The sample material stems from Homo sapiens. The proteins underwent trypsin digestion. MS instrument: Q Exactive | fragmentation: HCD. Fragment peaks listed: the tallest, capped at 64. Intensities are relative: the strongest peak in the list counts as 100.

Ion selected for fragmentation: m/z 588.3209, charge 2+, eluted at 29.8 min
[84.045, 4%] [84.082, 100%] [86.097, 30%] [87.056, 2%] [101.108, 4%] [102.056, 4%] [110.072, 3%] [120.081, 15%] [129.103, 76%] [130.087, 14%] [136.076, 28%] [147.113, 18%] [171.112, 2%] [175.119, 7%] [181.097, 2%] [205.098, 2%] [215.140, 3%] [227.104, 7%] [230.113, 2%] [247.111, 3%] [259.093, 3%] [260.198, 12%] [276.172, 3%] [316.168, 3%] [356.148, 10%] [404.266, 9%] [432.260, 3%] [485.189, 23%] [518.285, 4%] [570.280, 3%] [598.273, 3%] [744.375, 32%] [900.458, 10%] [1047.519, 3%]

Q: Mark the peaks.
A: y(1) (147.113), y(2) (260.198), y(4) (518.285), y(6) (744.375), y(8) (900.458), y(9) (1047.519), b(2) (276.172), b(4) (432.260), y(1)-H2O (129.103), y(1)-NH3 (130.087), b(3)-NH3 (316.168), a(1) (101.108), a(4) (404.266), internal-PEE (356.148), internal-PEEE (485.189), internal-PEEEI (598.273), imm E-H2O (84.045), imm K-NH3 (84.082), imm L/I (86.097), imm E (102.056), imm F (120.081)

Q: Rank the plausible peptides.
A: KFGVPEEEIK
Match confidence: very high, 99%

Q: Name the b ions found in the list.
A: b2 and b4.

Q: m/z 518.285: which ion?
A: It is y(4) at m/z 518.285: the last 4 residues (EEIK), charge 1+.